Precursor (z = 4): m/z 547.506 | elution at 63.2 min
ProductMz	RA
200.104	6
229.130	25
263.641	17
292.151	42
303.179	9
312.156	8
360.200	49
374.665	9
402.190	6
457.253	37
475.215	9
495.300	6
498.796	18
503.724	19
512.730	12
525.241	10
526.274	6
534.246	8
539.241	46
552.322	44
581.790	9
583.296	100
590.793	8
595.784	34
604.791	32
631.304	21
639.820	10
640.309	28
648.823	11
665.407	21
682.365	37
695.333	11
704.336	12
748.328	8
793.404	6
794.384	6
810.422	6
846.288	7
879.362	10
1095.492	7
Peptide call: ESLFHSEHGALAQVGS[+79.9663]PGAGR (confidence 99%)
Modifications: phosphorylation on S16
Chemical formula: C90H140N29O33P
Calculated mass: 2185.9906 Da
Share of listed intensity explained: 76%
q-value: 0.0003
Source protein: C2 calcium-dependent domain-containing protein 4C (C2CD4C, Q8TF44)
Location: 163-183
Peak assignments: 583.296: y7-H3PO4, 360.200: y4, 539.241: b10-H2O(2+), 292.151: y7-H3PO4(2+), 682.365: y8-H3PO4, 457.253: y5, 595.784: b11-H2O(2+), 604.791: b11(2+), 640.309: b12(2+), 229.130: y5(2+), 631.304: b12-H2O(2+), 503.724: b9-H2O(2+), 263.641: y6-H3PO4(2+), 704.336: b13(2+), 512.730: b9(2+), 695.333: b13-H2O(2+), 525.241: y16(3+), 303.179: y3, 475.215: b8-H2O(2+), 312.156: b3-H2O, 1095.492: b10, 200.104: AQ internal, 526.274: y6-H3PO4, 810.422: y9-H3PO4

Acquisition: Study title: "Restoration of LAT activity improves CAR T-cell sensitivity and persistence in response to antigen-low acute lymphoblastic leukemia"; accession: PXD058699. Biological source: Homo sapiens. Proteins were subjected to digestion with trypsin. Instrument: Q Exactive HF-X, HCD.